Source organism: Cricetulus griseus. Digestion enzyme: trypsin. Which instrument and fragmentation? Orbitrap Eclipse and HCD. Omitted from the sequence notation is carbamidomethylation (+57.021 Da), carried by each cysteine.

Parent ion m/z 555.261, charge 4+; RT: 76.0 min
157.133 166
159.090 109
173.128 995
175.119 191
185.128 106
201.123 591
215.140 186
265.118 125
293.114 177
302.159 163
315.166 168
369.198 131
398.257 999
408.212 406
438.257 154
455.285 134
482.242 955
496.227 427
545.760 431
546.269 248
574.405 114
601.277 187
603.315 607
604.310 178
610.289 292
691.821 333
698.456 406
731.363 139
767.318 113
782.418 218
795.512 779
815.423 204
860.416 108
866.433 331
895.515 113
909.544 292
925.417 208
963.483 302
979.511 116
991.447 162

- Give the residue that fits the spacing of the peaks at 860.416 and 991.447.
  The difference is 131.031, which corresponds to methionine (M), residue mass 131.040.

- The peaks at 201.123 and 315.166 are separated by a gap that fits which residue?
  The difference is 114.043, which corresponds to asparagine (N), residue mass 114.043.

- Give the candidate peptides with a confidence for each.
  SLNSASYLYEVMEQPHHGR 99%

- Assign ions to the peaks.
  y1 (175.119), y3 (369.198), y5 (603.315), y5(2+) (302.159), y6 (731.363), y7 (860.416), y8 (991.447), y8(2+) (496.227), y9(2+) (545.760), y10(2+) (610.289), y11(2+) (691.821), b2 (201.123), b3 (315.166), b16(2+) (925.417), y10-H2O(2+) (601.277), a2 (173.128), internal-YE-CO (265.118), internal-YE (293.114)

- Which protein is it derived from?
  Chondroitin sulfate proteoglycan 4 (Cspg4, A0A9J7JMH9), residues 927 to 945 (shared; other genes: 2).